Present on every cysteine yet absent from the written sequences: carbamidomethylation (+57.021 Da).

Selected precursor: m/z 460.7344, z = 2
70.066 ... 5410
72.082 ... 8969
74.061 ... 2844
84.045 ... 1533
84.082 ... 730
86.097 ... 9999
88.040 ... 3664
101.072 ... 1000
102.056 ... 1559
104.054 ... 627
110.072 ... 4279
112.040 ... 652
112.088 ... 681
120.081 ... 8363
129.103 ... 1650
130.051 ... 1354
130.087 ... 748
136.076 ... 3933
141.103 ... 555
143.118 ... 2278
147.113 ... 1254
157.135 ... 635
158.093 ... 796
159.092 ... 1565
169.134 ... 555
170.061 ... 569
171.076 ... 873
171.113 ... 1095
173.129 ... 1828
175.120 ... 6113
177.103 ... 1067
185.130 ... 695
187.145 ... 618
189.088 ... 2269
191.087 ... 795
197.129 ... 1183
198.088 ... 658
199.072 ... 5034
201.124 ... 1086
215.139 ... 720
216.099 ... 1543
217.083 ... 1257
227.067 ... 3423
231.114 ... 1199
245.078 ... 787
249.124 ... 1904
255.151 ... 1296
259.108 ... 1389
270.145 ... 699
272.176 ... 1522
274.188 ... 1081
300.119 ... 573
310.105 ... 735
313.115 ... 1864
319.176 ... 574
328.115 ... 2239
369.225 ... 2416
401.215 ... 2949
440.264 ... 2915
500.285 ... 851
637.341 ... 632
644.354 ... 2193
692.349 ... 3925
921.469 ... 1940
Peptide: EFGFAPPR
How sure: 99%
Also possible: none close
Molecular formula: C44H61N11O11
Monoisotopic mass: 919.4552 Da
Intensity explained: 28%
Cleavages seen: 5 of 7
Order not shown by the fragments: E1-F2, G3-F4
Interpreted peaks:
70.066 ... 5410 P immonium
72.082 ... 8969 ?
74.061 ... 2844 ?
84.045 ... 1533 E-H2O immonium
84.082 ... 730 ?
86.097 ... 9999 ?
88.040 ... 3664 ?
101.072 ... 1000 ?
102.056 ... 1559 a1
104.054 ... 627 ?
110.072 ... 4279 ?
112.040 ... 652 ?
112.088 ... 681 R-NH3 immonium
120.081 ... 8363 F immonium
129.103 ... 1650 ?
130.051 ... 1354 ?
130.087 ... 748 ?
136.076 ... 3933 ?
141.103 ... 555 ?
143.118 ... 2278 ?
147.113 ... 1254 ?
157.135 ... 635 ?
158.093 ... 796 y1-NH3
159.092 ... 1565 ?
169.134 ... 555 ?
170.061 ... 569 ?
171.076 ... 873 ?
171.113 ... 1095 ?
173.129 ... 1828 ?
175.120 ... 6113 y1
177.103 ... 1067 ?
185.130 ... 695 ?
187.145 ... 618 ?
189.088 ... 2269 ?
191.087 ... 795 ?
197.129 ... 1183 ?
198.088 ... 658 ?
199.072 ... 5034 ?
201.124 ... 1086 ?
215.139 ... 720 ?
216.099 ... 1543 ?
217.083 ... 1257 ?
227.067 ... 3423 ?
231.114 ... 1199 ?
245.078 ... 787 ?
249.124 ... 1904 a2
255.151 ... 1296 ?
259.108 ... 1389 b2-H2O
270.145 ... 699 ?
272.176 ... 1522 y2
274.188 ... 1081 ?
300.119 ... 573 ?
310.105 ... 735 ?
313.115 ... 1864 ?
319.176 ... 574 ?
328.115 ... 2239 ?
369.225 ... 2416 y3
401.215 ... 2949 ?
440.264 ... 2915 y4
500.285 ... 851 ?
637.341 ... 632 ?
644.354 ... 2193 y6
692.349 ... 3925 ?
921.469 ... 1940 ?

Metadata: Species sampled: Streptomyces rimosus subsp. rimosus. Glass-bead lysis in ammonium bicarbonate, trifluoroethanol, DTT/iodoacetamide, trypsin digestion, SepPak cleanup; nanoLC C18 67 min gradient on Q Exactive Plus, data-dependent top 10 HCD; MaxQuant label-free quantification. Sample conditions: material: cells. Peptides were produced with trypsin as the protease. Peaks come from MaxQuant's processed lists, in which most multiply charged fragments are given as 1+.